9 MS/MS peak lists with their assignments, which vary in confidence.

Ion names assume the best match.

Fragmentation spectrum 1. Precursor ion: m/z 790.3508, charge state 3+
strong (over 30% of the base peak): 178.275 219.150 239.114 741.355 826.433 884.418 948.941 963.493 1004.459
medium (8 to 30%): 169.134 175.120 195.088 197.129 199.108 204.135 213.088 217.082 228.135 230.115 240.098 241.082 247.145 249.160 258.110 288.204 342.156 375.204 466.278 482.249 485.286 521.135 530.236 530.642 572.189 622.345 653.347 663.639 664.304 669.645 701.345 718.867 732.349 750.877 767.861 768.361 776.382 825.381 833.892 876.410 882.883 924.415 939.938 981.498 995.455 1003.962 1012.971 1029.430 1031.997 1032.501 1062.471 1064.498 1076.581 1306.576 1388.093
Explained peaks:
mz,ion
175.120,y(1)
195.088,int HG
217.082,int TD
219.150,a(2)
228.135,int VQ
230.115,int TQ
240.098,int QE-H2O
247.145,b(2)
258.110,int QE
288.204,y(2)
342.156,int HGF
375.204,b(3)
482.249,y(8)-H3PO4++
485.286,y(4)-H3PO4
622.345,y(5)-H3PO4
653.347,y(11)-H3PO4++
718.867,y(12)-H3PO4++
767.861,y(12)++
768.361,y(12)++ isotope
776.382,y(13)-H3PO4++
826.433,y(7)-H3PO4
833.892,y(14)-H3PO4++
882.883,y(14)++
884.418,y(15)-H3PO4++
924.415,y(7)
963.493,y(8)-H3PO4
1012.971,y(17)-H3PO4++
1076.581,y(9)-H3PO4
Candidate sequences: {"FVQETDDMTQLHGFHQS[+79.9663]LR": "99%"}

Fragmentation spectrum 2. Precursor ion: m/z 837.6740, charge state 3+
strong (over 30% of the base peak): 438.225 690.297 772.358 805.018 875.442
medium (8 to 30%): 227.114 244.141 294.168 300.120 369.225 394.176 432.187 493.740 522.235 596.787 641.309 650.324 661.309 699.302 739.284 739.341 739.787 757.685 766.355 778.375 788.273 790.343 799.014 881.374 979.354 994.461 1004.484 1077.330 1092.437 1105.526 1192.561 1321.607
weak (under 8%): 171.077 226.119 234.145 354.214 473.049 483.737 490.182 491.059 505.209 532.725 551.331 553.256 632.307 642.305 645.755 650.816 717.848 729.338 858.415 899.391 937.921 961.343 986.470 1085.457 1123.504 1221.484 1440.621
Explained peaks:
mz,ion
226.119,int PQ
227.114,b(2)-NH3
234.145,y(2)
244.141,b(2)
354.214,int PQK
394.176,y(3)
438.225,y(7)++
490.182,b(9)-H3PO4++
493.740,y(8)-H2O++
505.209,y(4)-NH3
522.235,y(4)
596.787,y(10)++
642.305,int PQKQC[+57.0215]
650.324,y(5)
661.309,y(11)++
717.848,y(12)++
729.338,int PQKQC[+57.0215]S
766.355,y(13)-H2O++
805.018,p-H3PO4+++
858.415,y(7)-NH3
875.442,y(7)
979.354,b(9)-H3PO4
986.470,y(8)-H2O
1004.484,y(8)
1077.330,b(9)
1085.457,y(19)-H3PO4++
1092.437,b(10)-H3PO4
1105.526,y(9)
1192.561,y(10)
1221.484,b(11)-H3PO4
1321.607,y(11)
Candidate sequences: {"SRPT[+79.9663]S[+79.9663]EGSDIESTEPQKQC[+57.0215]SK": "40%", "SRPTS[+79.9663]EGS[+79.9663]DIESTEPQKQC[+57.0215]SK": "35%", "SRPT[+79.9663]SEGS[+79.9663]DIESTEPQKQC[+57.0215]SK": "20%"}

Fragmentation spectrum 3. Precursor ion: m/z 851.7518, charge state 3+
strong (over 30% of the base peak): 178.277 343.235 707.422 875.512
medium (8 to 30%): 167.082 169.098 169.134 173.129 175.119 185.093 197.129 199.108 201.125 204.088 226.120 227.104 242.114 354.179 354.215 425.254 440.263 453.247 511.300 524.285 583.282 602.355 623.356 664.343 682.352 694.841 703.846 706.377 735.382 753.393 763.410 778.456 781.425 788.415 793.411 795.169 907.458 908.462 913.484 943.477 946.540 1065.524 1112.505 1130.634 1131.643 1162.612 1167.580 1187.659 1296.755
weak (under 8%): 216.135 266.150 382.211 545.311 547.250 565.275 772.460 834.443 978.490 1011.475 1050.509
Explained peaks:
mz,ion
175.119,y(1)
199.108,b(2)-NH3
216.135,b(2)
242.114,int GPS
266.150,int PAP
354.215,y(7)++
440.263,y(4)
511.300,y(5)
547.250,b(5)-H2O
707.422,y(7)
778.456,y(8)
875.512,y(9)
946.540,y(10)
1130.634,y(12)
1131.643,y(12) isotope
1167.580,b(11)-H3PO4
1187.659,y(13)
Candidate sequences: {"SKSFDYGSLS[+79.9663]LTGPSAPAPVAPPAR": "45%", "SKSFDYGS[+79.9663]LSLTGPSAPAPVAPPAR": "30%", "SKS[+79.9663]FDYGSLSLTGPSAPAPVAPPAR": "10%", "SKSFDYGSLSLT[+79.9663]GPSAPAPVAPPAR": "10%"}

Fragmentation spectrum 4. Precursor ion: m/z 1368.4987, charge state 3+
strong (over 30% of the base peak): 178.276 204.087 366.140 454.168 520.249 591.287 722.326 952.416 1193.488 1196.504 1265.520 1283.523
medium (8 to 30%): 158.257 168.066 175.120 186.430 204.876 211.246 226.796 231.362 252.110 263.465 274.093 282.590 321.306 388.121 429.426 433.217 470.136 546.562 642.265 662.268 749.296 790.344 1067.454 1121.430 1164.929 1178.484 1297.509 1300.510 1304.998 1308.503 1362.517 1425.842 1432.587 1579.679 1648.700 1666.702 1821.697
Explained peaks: none
Candidate sequences: unidentified

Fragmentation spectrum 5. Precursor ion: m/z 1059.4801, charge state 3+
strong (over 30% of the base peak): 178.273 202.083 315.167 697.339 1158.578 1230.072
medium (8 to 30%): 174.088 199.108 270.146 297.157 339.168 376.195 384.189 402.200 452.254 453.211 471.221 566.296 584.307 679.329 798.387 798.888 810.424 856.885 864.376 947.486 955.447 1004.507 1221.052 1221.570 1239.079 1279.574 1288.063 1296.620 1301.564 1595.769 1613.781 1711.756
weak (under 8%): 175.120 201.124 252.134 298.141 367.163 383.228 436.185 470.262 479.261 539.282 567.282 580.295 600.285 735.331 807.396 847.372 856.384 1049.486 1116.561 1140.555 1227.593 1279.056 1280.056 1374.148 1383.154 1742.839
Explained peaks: none
Candidate sequences: not identified

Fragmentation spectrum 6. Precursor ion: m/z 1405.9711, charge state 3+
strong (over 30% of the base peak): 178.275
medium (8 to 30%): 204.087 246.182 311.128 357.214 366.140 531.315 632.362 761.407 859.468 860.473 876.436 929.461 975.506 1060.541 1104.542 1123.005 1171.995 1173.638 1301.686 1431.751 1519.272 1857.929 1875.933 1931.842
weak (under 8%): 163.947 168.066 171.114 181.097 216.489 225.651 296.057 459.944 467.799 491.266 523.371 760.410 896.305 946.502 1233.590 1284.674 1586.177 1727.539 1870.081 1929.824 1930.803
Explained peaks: none
Candidate sequences: no reliable match

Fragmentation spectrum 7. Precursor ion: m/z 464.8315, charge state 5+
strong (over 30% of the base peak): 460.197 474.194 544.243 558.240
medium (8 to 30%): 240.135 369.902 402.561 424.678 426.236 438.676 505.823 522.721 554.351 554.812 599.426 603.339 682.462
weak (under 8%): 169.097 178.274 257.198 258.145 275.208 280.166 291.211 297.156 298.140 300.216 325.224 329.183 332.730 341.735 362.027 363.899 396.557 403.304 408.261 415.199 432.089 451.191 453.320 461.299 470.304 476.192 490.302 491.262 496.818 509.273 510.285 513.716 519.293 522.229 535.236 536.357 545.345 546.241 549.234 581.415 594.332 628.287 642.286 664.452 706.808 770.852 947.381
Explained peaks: none
Candidate sequences: no peptide assigned

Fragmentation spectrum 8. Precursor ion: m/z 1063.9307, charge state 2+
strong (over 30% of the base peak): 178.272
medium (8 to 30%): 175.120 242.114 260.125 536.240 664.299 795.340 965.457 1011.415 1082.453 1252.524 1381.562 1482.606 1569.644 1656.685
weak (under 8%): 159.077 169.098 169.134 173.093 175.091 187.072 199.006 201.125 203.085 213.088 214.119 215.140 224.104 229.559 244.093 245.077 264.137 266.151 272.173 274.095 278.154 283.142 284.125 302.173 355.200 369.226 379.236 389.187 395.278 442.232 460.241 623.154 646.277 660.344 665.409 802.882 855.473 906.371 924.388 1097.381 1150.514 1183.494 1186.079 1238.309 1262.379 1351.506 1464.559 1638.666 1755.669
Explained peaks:
mz,ion
159.077,b(2)
173.093,int AT
201.125,int LS
215.140,int TL
242.114,b(3)-H2O
260.125,b(3)
278.154,y(2)
302.173,int TLS
355.200,b(4)-H2O
389.187,y(3)-H2O
442.232,b(5)-H2O
460.241,b(5)
536.240,y(4)
664.299,y(5)
795.340,y(6)
906.371,y(7)-H2O
924.388,y(7)
1011.415,y(8)
1082.453,y(9)
1183.494,y(10)
1252.524,y(11)-H3PO4
1381.562,y(12)-H3PO4
1482.606,y(13)-H3PO4
1569.644,y(14)-H3PO4
1656.685,y(15)-H3PO4
Candidate sequences: {"SATLSSTES[+79.9663]TASEMQEEMK": "65%", "SATLSST[+79.9663]ESTASEMQEEMK": "25%"}

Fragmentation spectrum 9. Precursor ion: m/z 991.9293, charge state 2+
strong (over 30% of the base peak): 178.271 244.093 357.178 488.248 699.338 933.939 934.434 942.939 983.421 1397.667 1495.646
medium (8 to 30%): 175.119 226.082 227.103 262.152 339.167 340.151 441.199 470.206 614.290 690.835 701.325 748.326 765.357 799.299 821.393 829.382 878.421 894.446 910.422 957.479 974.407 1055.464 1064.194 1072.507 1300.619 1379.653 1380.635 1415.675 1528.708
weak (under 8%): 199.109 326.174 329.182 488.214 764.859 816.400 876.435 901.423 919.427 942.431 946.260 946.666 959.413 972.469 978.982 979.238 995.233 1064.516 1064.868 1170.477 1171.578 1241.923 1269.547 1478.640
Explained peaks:
mz,ion
175.119,y(1)
199.109,int PE-CO
226.082,b(2)-H2O
227.103,int PE
244.093,b(2)
262.152,y(2)
326.174,int PEV
329.182,a(3)
339.167,b(3)-H2O
340.151,b(3)-NH3
357.178,b(3)
441.199,int PEVD
470.206,b(4)-H2O
488.214,b(4)
488.248,y(4)
614.290,y(6)-H3PO4
701.325,y(7)-H3PO4
764.859,y(14)-H3PO4++
765.357,y(14)-H3PO4++ isotope
799.299,y(7)
821.393,y(15)-H3PO4++
829.382,y(8)-H3PO4
942.939,p-H3PO4++
957.479,y(9)-H3PO4
983.421,p-NH3++
1055.464,y(9)
1072.507,y(10)-H3PO4
1170.477,y(10)
1171.578,y(11)-H3PO4
1269.547,y(11)
1300.619,y(12)-H3PO4
1528.708,y(14)-H3PO4
Candidate sequences: {"QDIMPEVDKQSGS[+79.9663]PESR": "95%"}

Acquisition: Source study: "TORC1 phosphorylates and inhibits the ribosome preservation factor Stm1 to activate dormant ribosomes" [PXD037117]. The study's record names Saccharomyces cerevisiae and Homo sapiens. Source instrument: Orbitrap Fusion Lumos.